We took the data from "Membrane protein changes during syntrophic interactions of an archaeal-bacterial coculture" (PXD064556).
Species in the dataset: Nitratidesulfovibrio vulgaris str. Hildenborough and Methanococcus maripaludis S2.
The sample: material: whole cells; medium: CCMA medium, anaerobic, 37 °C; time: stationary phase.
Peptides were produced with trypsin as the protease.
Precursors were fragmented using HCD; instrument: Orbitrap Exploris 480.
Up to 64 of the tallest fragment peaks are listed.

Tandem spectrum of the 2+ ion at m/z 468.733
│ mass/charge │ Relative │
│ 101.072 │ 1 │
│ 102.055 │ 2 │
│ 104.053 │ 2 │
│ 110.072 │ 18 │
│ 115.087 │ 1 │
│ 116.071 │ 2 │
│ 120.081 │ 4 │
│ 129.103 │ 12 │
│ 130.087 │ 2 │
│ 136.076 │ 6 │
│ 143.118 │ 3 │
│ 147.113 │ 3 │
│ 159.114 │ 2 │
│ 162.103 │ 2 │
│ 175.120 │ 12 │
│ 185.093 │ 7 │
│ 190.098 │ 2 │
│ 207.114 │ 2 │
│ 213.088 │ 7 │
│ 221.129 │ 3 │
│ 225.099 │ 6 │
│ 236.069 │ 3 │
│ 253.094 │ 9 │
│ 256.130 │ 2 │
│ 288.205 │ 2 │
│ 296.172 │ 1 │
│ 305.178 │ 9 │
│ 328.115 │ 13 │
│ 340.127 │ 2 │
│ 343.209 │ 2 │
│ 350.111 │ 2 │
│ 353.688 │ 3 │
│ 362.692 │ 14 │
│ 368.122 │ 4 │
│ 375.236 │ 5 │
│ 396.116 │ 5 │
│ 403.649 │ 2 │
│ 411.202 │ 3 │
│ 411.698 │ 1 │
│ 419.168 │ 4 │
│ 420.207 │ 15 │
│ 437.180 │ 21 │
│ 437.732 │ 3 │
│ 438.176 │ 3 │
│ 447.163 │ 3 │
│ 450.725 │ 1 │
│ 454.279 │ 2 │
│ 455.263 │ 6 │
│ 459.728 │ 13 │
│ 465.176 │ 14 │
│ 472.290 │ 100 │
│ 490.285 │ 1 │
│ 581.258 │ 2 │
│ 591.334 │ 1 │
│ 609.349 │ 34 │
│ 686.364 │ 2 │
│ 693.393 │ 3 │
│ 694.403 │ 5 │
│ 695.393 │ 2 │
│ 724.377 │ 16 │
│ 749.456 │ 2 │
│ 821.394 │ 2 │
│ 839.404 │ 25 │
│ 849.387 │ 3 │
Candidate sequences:
#1 PDDHPSLR - 99%
Mods: none
Calculated mass: 935.4461 Da
Matched intensity: 79%
Bond coverage: 7 of 7
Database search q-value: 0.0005
Protein match: DUF302 domain-containing protein (DVU_0276, Q72FD8)
Protein positions: 107-114
Precursor neutral mass: 935.451 Da
Cleavage: one end was not made by the enzyme
Residues whose order the peaks leave open: none
Peak assignments:
m/z 110.072: immonium H
m/z 175.120: y1
m/z 185.093: a2
m/z 213.088: b2
m/z 225.099: DH-CO internal
m/z 253.094: DH internal
m/z 288.205: y2
m/z 296.172: y5-H2O^2
m/z 305.178: y5^2
m/z 328.115: b3
m/z 353.688: y6-H2O^2
m/z 362.692: y6^2
m/z 368.122: DDH internal
m/z 375.236: y3
m/z 411.202: y7-H2O^2
m/z 420.207: y7^2
m/z 437.180: a4
m/z 447.163: b4-H2O
m/z 454.279: y4-H2O
m/z 455.263: y4-NH3
m/z 459.728: parent-H2O^2
m/z 465.176: b4
m/z 472.290: y4
m/z 591.334: y5-H2O
m/z 609.349: y5
m/z 724.377: y6
m/z 821.394: y7-H2O
m/z 839.404: y7